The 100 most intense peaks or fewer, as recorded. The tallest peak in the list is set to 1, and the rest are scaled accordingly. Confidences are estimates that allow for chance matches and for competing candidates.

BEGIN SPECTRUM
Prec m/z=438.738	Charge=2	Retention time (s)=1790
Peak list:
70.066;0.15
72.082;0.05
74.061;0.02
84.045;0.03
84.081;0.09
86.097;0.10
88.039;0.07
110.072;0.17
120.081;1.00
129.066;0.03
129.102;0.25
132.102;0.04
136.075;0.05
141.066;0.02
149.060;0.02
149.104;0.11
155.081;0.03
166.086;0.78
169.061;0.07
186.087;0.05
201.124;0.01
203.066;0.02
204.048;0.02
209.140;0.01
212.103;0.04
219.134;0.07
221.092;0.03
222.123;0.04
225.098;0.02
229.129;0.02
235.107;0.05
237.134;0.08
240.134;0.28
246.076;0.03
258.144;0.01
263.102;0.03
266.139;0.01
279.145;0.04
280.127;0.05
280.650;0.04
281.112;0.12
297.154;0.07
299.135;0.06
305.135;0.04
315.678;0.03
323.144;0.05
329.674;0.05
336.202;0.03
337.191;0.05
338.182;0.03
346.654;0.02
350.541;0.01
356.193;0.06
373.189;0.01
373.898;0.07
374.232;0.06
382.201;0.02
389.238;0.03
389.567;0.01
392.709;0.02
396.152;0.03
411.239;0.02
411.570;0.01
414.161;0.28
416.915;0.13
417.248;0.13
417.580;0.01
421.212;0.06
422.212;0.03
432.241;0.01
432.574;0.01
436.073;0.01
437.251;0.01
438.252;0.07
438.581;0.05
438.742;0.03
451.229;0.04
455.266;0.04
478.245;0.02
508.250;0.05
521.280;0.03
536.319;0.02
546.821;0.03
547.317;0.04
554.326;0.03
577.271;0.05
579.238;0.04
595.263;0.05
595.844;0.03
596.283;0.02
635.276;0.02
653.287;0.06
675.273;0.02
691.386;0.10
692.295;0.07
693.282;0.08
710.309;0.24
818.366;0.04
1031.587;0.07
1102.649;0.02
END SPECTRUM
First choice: GQHVVHSL
Probability: 0.99
Elemental formula: C38H61N13O11
Monoisotopic mass: 875.4613 Da
Bond coverage: 6 of 7
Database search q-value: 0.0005
Source protein: Intermembrane lipid transfer protein VPS13B (VPS13B, Q7Z7G8)
Precursor neutral mass: 875.461 Da
Order taken from the database: G1-Q2
Fragment annotation:
| m/z | ion |
|---|---|
| 72.082 | immonium V |
| 84.045 | immonium Q-NH3 |
| 86.097 | immonium L/I |
| 110.072 | immonium H |
| 132.102 | y1+ |
| 169.061 | b2-NH3+ |
| 186.087 | b2+ |
| 201.124 | y2-H2O+ |
| 219.134 | y2+ |
| 305.135 | b3-H2O+ |
| 323.144 | b3+ |
| 329.674 | b6++ |
| 337.191 | y6-H2O++ |
| 338.182 | y3-H2O+ |
| 356.193 | y3+ |
| 373.189 | b7++ |
| 437.251 | y4-H2O+ |
| 455.266 | y4+ |
| 521.280 | b5+ |
| 536.319 | y5-H2O+ |
| 554.326 | y5+ |
| 691.386 | y6+ |

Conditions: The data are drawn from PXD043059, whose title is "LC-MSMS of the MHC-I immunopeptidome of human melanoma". Species of origin: Homo sapiens. The sample: extract: MHC class I immunoprecipitated peptides. No protease step here; the peptides were measured undigested. The mass spectrometer was orbitrap.